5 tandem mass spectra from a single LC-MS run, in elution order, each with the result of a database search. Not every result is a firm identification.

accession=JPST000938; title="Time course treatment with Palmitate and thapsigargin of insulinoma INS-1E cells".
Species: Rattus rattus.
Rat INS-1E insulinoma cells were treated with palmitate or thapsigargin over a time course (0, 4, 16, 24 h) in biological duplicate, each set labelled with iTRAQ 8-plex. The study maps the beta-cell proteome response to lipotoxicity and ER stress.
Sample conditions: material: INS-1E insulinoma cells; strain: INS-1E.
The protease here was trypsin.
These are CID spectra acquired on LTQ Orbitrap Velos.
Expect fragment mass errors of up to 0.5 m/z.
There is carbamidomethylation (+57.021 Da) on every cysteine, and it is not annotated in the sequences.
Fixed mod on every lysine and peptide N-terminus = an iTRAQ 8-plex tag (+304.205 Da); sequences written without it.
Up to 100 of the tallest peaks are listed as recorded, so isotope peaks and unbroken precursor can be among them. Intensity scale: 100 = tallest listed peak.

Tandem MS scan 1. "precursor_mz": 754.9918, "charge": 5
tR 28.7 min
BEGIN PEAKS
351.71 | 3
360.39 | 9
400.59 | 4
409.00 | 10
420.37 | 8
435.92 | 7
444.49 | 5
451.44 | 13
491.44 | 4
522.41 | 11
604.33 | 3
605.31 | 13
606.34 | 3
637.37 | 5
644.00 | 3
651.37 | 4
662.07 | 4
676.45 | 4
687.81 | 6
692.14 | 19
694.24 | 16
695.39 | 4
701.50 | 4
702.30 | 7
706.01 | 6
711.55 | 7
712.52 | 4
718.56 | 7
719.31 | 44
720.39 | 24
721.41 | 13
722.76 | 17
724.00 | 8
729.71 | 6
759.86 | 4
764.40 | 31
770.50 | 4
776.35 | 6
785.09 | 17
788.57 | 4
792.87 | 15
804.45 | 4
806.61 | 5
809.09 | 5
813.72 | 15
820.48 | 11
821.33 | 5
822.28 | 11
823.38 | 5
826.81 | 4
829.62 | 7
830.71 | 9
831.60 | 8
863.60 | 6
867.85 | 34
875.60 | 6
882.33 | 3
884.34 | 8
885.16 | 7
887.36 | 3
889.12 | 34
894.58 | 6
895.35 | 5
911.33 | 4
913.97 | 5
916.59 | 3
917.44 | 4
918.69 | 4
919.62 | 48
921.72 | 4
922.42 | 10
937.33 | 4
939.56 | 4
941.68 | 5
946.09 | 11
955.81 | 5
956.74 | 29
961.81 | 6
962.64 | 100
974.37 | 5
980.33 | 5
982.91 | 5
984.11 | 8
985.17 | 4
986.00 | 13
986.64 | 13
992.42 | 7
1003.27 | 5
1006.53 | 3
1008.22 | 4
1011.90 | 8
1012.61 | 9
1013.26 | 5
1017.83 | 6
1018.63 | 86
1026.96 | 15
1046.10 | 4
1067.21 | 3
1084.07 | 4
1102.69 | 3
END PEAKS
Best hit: no confident match

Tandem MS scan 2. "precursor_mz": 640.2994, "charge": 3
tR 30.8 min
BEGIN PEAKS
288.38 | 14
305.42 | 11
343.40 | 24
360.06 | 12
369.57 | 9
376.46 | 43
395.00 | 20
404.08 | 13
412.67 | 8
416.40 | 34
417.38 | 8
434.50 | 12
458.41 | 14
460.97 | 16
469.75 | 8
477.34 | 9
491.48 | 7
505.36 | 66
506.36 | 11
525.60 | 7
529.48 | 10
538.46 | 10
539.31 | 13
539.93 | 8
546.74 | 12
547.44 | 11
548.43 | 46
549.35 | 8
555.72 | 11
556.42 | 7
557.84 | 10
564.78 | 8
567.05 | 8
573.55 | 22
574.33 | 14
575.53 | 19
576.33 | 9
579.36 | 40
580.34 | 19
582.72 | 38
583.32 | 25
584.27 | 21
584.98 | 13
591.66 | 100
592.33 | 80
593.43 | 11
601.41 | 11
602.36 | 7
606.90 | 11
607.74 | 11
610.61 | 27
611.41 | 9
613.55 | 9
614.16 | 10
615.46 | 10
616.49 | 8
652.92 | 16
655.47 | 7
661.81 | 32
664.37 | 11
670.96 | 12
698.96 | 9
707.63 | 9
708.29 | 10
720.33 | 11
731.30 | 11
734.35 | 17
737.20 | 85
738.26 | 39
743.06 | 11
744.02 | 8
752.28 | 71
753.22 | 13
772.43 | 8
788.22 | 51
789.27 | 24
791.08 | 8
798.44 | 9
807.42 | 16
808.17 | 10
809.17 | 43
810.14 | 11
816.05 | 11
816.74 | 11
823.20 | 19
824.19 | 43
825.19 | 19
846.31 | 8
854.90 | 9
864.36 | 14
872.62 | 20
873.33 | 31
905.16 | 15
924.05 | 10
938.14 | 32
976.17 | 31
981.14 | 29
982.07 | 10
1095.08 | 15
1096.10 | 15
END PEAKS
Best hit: AESCGN[+0.9840]GNSTGYQIR (95%)
Fragment annotation:
m/z 416.40: y3 +QIR
m/z 579.36: y4 +Y
m/z 737.20: y6 +TG
m/z 824.19: y7 +S
m/z 412.67: y7^2+
m/z 469.75: y8^2+ +N
m/z 555.72: y10^2+ +N[+0.9840]G
m/z 664.37: y12^2+ +CG
m/z 772.43: y14^2+ +ES
m/z 505.36: b2 +AE
m/z 592.33: b3 +S
m/z 809.17: b5 +CG
m/z 491.48: b7^2+ +N[+0.9840]G
m/z 548.43: b8^2+ +N
m/z 591.66: b9^2+ +S
m/z 670.96: b11^2+ +TG
m/z 873.33: b14^2+ +YQI
m/z 582.72: b9-18^2+
m/z 661.81: b11-18^2+
m/z 752.28: b4 or b12^2+
m/z 417.38: y3 isotope
m/z 506.36: b2 isotope
m/z 580.34: y4 isotope
m/z 593.43: b3 isotope
m/z 738.26: y6 isotope
m/z 810.14: b5 isotope
m/z 825.19: y7 isotope

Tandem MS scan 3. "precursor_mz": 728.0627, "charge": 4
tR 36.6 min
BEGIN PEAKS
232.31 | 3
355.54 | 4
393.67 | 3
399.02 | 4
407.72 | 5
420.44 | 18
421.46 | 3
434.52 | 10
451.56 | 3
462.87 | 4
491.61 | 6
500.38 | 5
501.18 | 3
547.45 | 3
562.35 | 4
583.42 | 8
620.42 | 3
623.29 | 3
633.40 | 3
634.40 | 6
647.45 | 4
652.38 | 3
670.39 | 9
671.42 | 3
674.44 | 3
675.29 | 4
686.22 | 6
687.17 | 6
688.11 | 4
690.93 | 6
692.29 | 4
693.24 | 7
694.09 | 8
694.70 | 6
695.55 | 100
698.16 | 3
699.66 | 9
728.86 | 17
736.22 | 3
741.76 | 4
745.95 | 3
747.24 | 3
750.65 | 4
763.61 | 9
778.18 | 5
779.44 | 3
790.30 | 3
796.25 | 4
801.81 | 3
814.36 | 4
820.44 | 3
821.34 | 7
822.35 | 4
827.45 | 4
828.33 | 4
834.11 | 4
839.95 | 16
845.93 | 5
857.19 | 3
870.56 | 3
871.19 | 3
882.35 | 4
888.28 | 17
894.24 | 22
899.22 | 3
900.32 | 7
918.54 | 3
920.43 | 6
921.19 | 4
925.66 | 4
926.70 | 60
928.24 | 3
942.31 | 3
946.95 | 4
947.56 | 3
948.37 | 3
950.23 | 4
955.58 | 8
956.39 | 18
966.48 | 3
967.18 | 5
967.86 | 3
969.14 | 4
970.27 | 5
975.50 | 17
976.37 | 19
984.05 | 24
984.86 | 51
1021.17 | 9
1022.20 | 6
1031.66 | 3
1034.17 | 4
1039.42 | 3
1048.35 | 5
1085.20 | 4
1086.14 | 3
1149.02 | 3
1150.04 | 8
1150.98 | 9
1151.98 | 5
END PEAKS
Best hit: DYSGSQGGYDRYSGGNYRD[-18.0106]NYDN (35%) / DYSGSQGGYDRYSGGNYRDNYD[-18.0106]N (35%) / DYSGSQGGYDRYS[-18.0106]GGNYRDNYDN (10%) / other (20%)
Fragment annotation, taking the likeliest candidate:
m/z 699.66: y18^3+
m/z 420.44: b1 +D
m/z 583.42: b2 +Y
m/z 670.39: b3 +S
m/z 763.61: b18^3+
m/z 888.28: b21^3+ +D[-18.0106]NY
m/z 926.70: b22^3+ +D
m/z 975.50: y17-18^2+
m/z 984.86: y17^2+ or b16^2+
m/z 421.46: b1 isotope
m/z 671.42: b3 isotope

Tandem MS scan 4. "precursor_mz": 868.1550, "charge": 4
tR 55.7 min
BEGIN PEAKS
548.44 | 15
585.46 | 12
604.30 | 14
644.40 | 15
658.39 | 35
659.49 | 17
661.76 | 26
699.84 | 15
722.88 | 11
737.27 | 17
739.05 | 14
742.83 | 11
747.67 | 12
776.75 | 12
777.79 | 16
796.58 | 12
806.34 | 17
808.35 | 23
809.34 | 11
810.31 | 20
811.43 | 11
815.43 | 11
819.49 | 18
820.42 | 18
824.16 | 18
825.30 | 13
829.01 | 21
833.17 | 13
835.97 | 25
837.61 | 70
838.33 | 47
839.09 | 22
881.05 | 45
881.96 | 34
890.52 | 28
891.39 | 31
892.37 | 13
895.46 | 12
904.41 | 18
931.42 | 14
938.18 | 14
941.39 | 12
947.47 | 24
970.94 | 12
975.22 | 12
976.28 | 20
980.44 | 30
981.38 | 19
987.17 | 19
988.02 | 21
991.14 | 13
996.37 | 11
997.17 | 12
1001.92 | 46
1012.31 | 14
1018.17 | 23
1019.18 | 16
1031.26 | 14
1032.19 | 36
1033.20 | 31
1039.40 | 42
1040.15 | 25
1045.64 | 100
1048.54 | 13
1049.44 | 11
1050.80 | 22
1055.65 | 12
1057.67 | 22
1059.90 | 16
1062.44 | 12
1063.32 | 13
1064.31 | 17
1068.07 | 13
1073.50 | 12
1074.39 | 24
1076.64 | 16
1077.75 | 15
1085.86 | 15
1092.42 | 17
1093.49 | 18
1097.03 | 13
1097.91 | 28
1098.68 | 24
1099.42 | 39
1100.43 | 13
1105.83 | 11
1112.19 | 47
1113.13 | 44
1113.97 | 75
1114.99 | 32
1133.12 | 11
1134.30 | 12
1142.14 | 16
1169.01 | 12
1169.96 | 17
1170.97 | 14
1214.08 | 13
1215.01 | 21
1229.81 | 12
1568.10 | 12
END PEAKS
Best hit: unidentified

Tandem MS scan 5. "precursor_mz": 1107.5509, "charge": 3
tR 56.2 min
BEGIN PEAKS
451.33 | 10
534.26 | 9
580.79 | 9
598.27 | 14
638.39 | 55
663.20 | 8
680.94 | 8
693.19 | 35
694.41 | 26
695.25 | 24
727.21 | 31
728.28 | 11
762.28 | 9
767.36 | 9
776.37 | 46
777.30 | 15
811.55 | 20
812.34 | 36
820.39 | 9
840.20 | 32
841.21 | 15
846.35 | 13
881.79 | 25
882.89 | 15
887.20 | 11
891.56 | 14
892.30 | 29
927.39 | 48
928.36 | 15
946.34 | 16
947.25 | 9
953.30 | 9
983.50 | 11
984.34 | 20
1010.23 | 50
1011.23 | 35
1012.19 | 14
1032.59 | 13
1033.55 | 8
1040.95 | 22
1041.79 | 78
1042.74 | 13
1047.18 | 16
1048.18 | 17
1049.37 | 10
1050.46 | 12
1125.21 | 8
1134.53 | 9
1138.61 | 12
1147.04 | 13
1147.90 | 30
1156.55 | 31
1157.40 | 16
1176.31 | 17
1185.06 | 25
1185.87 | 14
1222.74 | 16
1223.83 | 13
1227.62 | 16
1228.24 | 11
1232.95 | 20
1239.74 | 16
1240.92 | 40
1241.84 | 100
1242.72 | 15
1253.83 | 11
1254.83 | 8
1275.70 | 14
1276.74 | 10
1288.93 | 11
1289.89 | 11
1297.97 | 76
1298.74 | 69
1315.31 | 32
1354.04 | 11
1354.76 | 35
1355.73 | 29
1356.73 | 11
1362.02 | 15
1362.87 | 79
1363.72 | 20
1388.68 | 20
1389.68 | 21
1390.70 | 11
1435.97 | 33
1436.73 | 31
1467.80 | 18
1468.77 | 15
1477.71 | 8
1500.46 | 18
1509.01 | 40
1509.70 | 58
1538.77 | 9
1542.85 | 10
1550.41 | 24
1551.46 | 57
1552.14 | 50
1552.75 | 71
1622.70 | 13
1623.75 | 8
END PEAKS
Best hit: TATN[+0.9840]GHCIDIYACALDQTGLLEM[+15.9949]K (90%)
Fragment annotation:
m/z 451.33: y1 +K
m/z 598.27: y2 +M[+15.9949]
m/z 727.21: y3 +E
m/z 840.20: y4 +L
m/z 953.30: y5 +L
m/z 1010.23: y6 +G
m/z 1354.76: y9 +DQT
m/z 1467.80: y10 +L
m/z 1538.77: y11 +A
m/z 693.19: b4
m/z 887.20: b6 +GH
m/z 1047.18: b7 +C
m/z 580.79: b8^2+ +I
m/z 638.39: b9^2+ +D
m/z 1388.68: b10 +I
m/z 1551.46: b11 +Y
m/z 776.37: b11^2+
m/z 1622.70: b12 +A
m/z 812.34: b12^2+
m/z 927.39: b14^2+ +CA
m/z 1041.79: b16^2+ +LD
m/z 1240.92: b20^2+
m/z 1297.97: b21^2+ +L
m/z 1362.02: b22^2+ +E
m/z 1435.97: b23^2+ +M[+15.9949]
m/z 1147.04: b18-18^2+
m/z 728.28: y3 isotope
m/z 841.21: y4 isotope
m/z 1011.23: y6 isotope
m/z 1355.73: y9 isotope
m/z 1389.68: b10 isotope
m/z 1468.77: y10 isotope
m/z 1623.75: b12 isotope